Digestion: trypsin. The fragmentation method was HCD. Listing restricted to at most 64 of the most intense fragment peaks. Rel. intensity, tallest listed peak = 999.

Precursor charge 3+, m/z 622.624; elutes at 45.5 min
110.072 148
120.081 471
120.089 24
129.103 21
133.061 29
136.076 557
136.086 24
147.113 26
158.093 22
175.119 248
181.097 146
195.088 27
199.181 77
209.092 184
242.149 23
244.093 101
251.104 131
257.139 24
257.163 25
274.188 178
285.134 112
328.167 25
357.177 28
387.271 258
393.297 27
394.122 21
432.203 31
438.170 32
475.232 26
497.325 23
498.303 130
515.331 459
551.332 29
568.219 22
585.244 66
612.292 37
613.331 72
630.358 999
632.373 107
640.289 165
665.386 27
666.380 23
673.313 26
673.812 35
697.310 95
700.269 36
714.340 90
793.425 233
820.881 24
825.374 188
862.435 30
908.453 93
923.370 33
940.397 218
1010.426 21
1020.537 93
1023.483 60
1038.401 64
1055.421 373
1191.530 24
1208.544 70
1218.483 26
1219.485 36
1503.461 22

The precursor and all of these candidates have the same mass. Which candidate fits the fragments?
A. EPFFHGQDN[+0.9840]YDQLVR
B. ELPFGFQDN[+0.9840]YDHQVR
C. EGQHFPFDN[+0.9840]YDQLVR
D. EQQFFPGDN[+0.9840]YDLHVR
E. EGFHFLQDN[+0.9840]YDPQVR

Answer: A (EPFFHGQDN[+0.9840]YDQLVR).

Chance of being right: 0.99
Peak assignments: y5 (630.36); imm Y (136.08); imm F (120.08); y4 (515.33); b9-H2O (1055.42); y3 (387.27); y1 (175.12); y6 (793.43); b8-H2O (940.40); b7-H2O (825.37); b2-H2O (209.09); y2 (274.19); b5-H2O (640.29); imm H (110.07); y4-NH3 (498.30); int(FH) (285.13); int(QD) (244.09); b6-H2O (697.31); y7 (908.45); int(PFFHGQ) (714.34); y5-NH3 (613.33); y10 (1208.54); y8 (1023.48); b10-NH3 (1219.49); y11^2 iso1 (673.81); int(FFH) (432.20); int(DQL) (357.18); int(HG) (195.09); b10-H2O (1218.48); y11^2 (673.31); y2-NH3 (257.16); y10-NH3 (1191.53); int(FH-CO) (257.14); int(QL) (242.15); y1-NH3 (158.09); int(DN[+0.9840]Y) (394.12)